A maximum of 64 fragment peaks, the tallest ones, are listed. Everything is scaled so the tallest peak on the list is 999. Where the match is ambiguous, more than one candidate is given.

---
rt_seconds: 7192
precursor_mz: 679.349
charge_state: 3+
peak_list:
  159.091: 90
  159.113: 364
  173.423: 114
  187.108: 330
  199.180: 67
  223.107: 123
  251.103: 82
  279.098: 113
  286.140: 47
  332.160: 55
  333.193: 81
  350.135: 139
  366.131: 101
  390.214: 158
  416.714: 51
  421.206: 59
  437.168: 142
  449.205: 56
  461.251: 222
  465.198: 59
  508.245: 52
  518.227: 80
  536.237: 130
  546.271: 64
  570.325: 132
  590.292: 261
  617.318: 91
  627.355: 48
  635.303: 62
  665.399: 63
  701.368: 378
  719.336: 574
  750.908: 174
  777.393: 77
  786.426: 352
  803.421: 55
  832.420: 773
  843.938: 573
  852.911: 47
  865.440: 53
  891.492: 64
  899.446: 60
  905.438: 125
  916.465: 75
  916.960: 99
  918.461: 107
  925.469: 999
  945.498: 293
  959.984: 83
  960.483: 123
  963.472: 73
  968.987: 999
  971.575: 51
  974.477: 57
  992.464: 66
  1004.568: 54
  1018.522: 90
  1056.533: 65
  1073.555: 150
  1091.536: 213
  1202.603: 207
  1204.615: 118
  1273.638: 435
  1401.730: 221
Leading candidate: VSYDAVKAEQILEEAGWK (high)
PTMs: none | Elemental formula: C92H142N22O30 | Calculated mass: 2035.0262 Da | Matched intensity: 88% | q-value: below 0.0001 | From protein: Peptide/nickel transport system substrate-binding protein (ABID13_004945, A0ABV2G4T2) | Location: 374-391 | Protein's organism: Enterocloster citroniae | Measured neutral mass: 2035.025 Da | Order not shown by the fragments: W17-K18
Ion assignments:
- 333.193: y2+
- 390.214: y3+
- 461.251: y4+
- 590.292: y5+
- 719.336: y6+
- 832.420: y7+
- 416.714: y7++
- 945.498: y8+
- 1073.555: y9+
- 1202.603: y10+
- 1273.638: y11+
- 1401.730: y12+
- 701.368: y12++
- 750.908: y13++
- 786.426: y14++
- 843.938: y15++
- 925.469: y16++
- 617.318: y16+++
- 968.987: y17++
- 187.108: b2+
- 465.198: b4+
- 536.237: b5+
- 635.303: b6+
- 963.472: b9+
- 1091.536: b10+
- 546.271: b10++
- 1204.615: b11+
- 1056.533: y9-NH3+
- 916.465: y16-H2O++
- 916.960: y16-NH3++
- 959.984: y17-H2O++
- 332.160: b3-H2O+
- 518.227: b5-H2O+
- 159.113: a2+
- 1018.522: precursor++
- 223.107: int(SY-CO)
- 251.103: int(SY)
- 279.098: int(YD)
- 286.140: int(DAV)
- 350.135: int(YDA)
- 366.131: int(SYD)
- 437.168: int(SYDA)
- 449.205: int(YDAV)
- 159.091: Imm-W
- 960.483: y17-H2O++ isotope

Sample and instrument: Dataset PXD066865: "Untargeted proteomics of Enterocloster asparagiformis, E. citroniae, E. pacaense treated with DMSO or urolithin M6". Experimental condition: material: cell lysate; treatment: vehicle (DMSO); time: 4 h. The peptides result from digestion with trypsin. The data come from Orbitrap Fusion.